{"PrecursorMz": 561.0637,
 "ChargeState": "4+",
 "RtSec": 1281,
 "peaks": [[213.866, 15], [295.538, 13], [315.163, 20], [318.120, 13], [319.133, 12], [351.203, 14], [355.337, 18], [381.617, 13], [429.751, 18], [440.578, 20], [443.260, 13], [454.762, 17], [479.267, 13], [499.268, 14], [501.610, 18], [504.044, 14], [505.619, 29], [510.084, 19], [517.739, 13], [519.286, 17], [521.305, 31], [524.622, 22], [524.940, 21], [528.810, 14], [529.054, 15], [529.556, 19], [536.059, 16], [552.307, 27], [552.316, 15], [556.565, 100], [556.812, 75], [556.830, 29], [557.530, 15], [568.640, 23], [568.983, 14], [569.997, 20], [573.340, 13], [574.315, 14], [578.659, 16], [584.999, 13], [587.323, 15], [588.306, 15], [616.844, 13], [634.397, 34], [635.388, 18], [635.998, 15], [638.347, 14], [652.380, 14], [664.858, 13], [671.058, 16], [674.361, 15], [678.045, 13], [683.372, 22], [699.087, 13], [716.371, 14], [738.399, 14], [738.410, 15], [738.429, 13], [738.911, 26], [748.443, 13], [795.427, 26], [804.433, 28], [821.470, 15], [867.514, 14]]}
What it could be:
1. ETGKEKLPRYYKNIGLGFK, 0.90
Formula: C104H165N27O28
Precursor error: -2.7 ppm
Intensity explained: 35%
Bond coverage: 7 of 18
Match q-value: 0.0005
Protein match: Small ribosomal subunit protein uS17 (Rps11, P62281)
Protein positions: 27-45
Protein's organism: Mus musculus
Measured neutral mass: 2240.226 Da
Peak labels: parent-H2O^4+ at 556.565 | parent-NH3^4+ at 556.812 | y6 at 634.397 | y5 at 521.305 | b13^2+ at 804.433 | b13-H2O^2+ at 795.427 | b11^2+ at 683.372 | y17^3+ at 671.058 | b11-H2O^2+ at 674.361 | b12-H2O^2+ at 738.399 | y18^4+ at 528.810 | y3 at 351.203 | b14^3+ at 574.315 | y7 at 748.443 | int(GKEK) at 443.260

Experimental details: Derived from Mus musculus. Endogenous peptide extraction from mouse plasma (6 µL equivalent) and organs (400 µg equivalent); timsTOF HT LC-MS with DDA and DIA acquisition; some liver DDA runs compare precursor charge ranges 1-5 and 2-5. Sample details: material: liver; extract: endogenous peptide extract. These are peptides measured without any protease digest. The experiment used timsTOF HT as its mass spectrometer.